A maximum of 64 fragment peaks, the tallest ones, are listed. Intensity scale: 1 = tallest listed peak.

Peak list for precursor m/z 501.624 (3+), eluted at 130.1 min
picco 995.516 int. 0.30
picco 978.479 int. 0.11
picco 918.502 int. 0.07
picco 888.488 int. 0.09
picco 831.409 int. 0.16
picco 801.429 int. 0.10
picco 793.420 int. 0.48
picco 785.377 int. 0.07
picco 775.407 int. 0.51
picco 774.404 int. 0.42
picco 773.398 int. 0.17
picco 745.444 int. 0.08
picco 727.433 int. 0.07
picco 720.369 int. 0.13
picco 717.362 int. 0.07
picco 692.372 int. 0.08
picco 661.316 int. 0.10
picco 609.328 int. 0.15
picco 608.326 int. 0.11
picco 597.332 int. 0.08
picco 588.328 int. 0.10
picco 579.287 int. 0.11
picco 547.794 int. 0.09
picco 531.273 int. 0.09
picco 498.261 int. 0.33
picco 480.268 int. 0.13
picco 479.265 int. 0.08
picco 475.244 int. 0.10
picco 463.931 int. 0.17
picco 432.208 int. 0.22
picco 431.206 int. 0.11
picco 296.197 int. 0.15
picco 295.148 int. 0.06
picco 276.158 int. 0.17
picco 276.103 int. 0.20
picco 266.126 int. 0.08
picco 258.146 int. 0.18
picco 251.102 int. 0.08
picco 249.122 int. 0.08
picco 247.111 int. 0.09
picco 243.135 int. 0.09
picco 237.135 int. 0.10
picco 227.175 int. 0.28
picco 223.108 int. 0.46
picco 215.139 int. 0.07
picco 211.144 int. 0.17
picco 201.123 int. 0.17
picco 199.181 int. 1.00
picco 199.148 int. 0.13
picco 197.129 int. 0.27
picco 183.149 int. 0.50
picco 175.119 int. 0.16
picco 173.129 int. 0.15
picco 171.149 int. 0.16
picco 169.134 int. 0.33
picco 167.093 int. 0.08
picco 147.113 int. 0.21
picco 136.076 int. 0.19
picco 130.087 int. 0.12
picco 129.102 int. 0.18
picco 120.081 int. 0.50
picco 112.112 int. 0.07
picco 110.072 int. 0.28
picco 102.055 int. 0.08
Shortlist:
* LPVVVPLH[+57.0215]SLDEK 0.65
* LPVVVPLHSLD[+57.0215]EK 0.05
* another sequence or form 0.30
The doubt is over which residue is modified.
Observed mass: 1501.850 Da
What each peak is (top candidate):
- 147.11: y1
- 276.16: y2
- 785.38: y6
- 995.52: y8
- 498.26: y8^2+
- 547.79: y9^2+
- 597.33: y10^2+
- 463.93: y12^3+
- 211.14: b2
- 129.10: y1-18
- 130.09: y1-17
- 258.15: y2-18
- 978.48: y8-17
- 588.33: y10-18^2+
- 183.15: a2
- 296.20: internal-PVV
- 720.37: internal-PLH[+57.0215]SLD
- 102.06: immonium E
- 110.07: immonium H

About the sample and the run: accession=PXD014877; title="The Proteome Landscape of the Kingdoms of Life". Recorded for this sample: organism: Gallus gallus; fraction: high-pH fraction 7. Protease: trypsin. Setup: Q Exactive, HCD.